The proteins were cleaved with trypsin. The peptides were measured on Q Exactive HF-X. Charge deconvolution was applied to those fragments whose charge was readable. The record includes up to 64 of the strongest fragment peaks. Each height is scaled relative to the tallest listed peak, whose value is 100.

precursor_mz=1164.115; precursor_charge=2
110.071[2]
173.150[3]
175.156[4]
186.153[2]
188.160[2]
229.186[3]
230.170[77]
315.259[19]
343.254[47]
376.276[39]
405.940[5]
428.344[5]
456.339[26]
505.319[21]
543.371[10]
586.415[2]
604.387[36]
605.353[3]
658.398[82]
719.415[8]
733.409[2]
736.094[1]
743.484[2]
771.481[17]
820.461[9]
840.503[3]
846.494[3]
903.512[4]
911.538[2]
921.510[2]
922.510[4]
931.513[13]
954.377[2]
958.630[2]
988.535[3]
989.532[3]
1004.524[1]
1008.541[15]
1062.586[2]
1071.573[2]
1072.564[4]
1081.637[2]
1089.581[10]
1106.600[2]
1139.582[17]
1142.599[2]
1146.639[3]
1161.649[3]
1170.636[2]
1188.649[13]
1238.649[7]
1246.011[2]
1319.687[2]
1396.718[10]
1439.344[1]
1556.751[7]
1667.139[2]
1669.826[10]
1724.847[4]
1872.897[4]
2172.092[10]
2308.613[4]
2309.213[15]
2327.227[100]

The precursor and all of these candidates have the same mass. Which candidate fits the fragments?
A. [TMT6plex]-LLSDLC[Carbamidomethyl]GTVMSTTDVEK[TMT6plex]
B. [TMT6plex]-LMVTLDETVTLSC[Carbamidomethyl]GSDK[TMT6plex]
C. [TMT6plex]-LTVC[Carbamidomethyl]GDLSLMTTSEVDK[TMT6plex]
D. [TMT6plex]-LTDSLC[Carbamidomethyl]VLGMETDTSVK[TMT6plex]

A, sequence [TMT6plex]-LLSDLC[Carbamidomethyl]GTVMSTTDVEK[TMT6plex].

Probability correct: 99%
What each peak is: 230.17 (intact tag), 315.26 (a1), 343.25 (b1), 376.28 (y1), 428.34 (a2), 456.34 (b2), 505.32 (y2), 543.37 (b3), 604.39 (y3), 658.40 (b4), 719.42 (y4), 743.48 (a5), 771.48 (b5), 820.46 (y5), 903.51 (a6), 921.51 (y6), 931.51 (b6), 988.54 (b7), 989.53 (b7 13C), 1008.54 (y7), 1071.57 (b8-H2O), 1089.58 (b8), 1139.58 (y8), 1170.64 (b9-H2O), 1188.65 (b9), 1238.65 (y9), 1319.69 (b10), 1396.72 (y11), 1556.75 (y12), 1669.83 (y13), 2327.23 (parent)